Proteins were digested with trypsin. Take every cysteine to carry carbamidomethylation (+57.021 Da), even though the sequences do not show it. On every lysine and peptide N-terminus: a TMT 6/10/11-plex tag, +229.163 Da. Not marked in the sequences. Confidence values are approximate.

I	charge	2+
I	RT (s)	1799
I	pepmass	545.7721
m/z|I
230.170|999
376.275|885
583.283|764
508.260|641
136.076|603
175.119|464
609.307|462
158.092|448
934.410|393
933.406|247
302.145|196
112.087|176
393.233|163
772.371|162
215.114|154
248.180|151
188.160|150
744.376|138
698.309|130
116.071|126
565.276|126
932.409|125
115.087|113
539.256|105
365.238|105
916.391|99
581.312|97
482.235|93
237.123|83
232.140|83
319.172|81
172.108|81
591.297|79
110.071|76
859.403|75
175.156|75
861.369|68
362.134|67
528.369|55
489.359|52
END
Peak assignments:
R-NH3 immonium: 112.09
Y immonium: 136.08
y1-NH3: 158.09
y1: 175.12
y2-NH3: 215.11
cleaved tag: 230.17
y2: 232.14
y3-NH3: 302.15
y3: 319.17
a1: 365.24
b1: 393.23
y4: 482.24
b2: 508.26
y5-H2O: 565.28
a3: 581.31
y5: 583.28
b3-H2O: 591.30
b3: 609.31
y6: 698.31
a4: 744.38
b4: 772.37
b5: 859.40
Peptide matches:
#1 YDTYSGR (confidence 99%)
Molecular formula: C45[13C]4H72N11[15N]O16
Mass error: +0.2 ppm
Matched intensity: 68%
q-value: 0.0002
Neutral mass: 1089.530 Da